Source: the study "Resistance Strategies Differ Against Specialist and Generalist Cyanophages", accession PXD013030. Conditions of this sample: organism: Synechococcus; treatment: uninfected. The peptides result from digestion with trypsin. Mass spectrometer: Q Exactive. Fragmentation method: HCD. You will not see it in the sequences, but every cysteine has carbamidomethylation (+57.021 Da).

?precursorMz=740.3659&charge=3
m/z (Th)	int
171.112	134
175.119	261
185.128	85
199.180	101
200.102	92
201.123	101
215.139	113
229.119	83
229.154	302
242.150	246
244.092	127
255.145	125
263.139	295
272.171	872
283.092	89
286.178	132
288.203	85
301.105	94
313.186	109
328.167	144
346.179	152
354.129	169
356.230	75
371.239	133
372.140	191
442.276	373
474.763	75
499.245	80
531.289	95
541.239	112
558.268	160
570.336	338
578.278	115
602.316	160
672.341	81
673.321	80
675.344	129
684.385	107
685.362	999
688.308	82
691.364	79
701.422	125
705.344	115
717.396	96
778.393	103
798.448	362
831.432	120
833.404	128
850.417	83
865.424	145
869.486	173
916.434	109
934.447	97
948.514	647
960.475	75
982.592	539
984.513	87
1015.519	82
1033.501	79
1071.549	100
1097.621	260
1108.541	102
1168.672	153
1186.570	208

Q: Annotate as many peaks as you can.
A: AV internal at 171.112, y1 at 175.119, AL internal at 185.128, b3 at 200.102, TV internal at 201.123, LN[+0.9840] internal at 229.119, N[+0.9840]Q internal at 244.092, y2-17 at 255.145, y2 at 272.171, y3 at 371.239, y4 at 442.276, b6-17 at 541.239, b6 at 558.268, y5 at 570.336, y6 at 685.362, b7-17 at 688.308, b7 at 705.344, y7 at 798.448, b8 at 833.404, y8 at 869.486, b9-18 at 916.434, b9 at 934.447, y9 at 984.513, b10 at 1033.501, y10 at 1071.549, y11 at 1186.570

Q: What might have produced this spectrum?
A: AAGMNLFQTVDSDALN[+0.9840]QAVPR [0.98]

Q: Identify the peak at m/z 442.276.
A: m/z 442.276 corresponds to y4, i.e. the last 4 residues (AVPR), charge 1+.